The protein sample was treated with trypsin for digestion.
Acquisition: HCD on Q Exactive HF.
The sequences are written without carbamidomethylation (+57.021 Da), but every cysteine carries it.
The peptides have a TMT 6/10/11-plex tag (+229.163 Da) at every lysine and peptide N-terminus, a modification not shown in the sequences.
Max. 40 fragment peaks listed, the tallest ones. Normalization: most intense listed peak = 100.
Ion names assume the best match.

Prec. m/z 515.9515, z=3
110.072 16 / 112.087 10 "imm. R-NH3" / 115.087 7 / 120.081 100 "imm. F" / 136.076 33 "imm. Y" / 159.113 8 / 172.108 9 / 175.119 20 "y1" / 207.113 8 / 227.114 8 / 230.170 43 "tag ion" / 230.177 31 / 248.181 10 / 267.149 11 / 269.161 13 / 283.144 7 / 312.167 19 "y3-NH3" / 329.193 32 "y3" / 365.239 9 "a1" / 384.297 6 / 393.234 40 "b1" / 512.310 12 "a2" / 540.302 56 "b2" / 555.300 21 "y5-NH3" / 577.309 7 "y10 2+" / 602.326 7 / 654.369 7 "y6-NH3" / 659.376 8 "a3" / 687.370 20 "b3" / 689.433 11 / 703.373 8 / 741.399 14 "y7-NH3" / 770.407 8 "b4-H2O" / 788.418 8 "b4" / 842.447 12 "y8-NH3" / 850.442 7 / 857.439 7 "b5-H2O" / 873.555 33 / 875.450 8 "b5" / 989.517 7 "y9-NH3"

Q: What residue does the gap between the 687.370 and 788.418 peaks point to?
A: For a gap of 101.048, the match is threonine (T), with residue mass 101.048.

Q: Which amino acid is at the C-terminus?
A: Arginine, R.

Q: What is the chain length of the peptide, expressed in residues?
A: Number of residues: 11.

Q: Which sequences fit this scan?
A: YFFTSVSRPGR
Probability correct: 99%